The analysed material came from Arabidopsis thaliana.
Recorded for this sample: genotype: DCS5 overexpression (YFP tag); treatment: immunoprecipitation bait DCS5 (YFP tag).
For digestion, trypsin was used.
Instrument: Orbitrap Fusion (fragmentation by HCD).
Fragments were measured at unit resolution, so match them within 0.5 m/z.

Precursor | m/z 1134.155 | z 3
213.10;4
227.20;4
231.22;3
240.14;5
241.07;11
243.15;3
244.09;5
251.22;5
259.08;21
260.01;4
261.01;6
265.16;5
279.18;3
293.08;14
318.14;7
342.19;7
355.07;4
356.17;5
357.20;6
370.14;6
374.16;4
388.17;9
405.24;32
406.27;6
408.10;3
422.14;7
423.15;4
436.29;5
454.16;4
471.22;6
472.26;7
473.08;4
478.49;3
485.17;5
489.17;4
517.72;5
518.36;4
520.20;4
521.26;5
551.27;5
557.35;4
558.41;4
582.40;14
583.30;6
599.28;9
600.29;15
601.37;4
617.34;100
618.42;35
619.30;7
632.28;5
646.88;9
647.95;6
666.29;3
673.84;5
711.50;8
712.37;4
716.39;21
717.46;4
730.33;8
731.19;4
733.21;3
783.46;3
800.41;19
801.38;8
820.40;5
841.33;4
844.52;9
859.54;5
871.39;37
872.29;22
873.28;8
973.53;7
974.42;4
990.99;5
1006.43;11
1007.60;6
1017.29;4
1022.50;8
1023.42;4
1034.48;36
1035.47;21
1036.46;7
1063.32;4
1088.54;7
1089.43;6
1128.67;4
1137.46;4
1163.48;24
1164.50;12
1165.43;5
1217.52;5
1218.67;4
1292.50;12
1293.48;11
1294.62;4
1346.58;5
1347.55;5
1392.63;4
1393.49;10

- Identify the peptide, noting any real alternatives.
  (ac)-GDARDNEAYEEELLDYEEEDEKVPDSGNK, probability 99%

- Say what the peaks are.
  617.34 (y6), 871.39 (b8), 1034.48 (b9), 618.42 (y6 13C), 405.24 (y4), 1163.48 (b10), 872.29 (b8 13C), 716.39 (y7), 1035.47 (b9 13C), 800.41 (b7), 600.29 (y6-NH3), 582.40 (b10²⁺), 1292.50 (b11), 1164.50 (b10 13C), 1006.43 (a9), 1293.48 (b11 13C), 1393.49 (a12), 844.52 (y8), 646.88 (b11²⁺), 388.17 (y4-NH3), 599.28 (y6-H2O), 801.38 (b7 13C), 318.14 (y3), 1088.54 (y10), 973.53 (y9), 406.27 (y4 13C), 1217.52 (y11), 1346.58 (y12), 1347.55 (y12 13C), 1392.63 (b23²⁺), 1218.67 (y11 13C), 717.46 (y7 13C), 974.42 (y9 13C), 520.20 (y5), 601.37 (y6-NH3 13C), 557.35 (b5), 243.15 (y2-H2O)

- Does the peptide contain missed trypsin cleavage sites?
  2 missed: after R4 and K22.

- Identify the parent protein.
  DEAD-box ATP-dependent RNA helicase 56 (RH56, Q9LFN6), residues 2 to 30 (not unique: other genes encoding it, 4).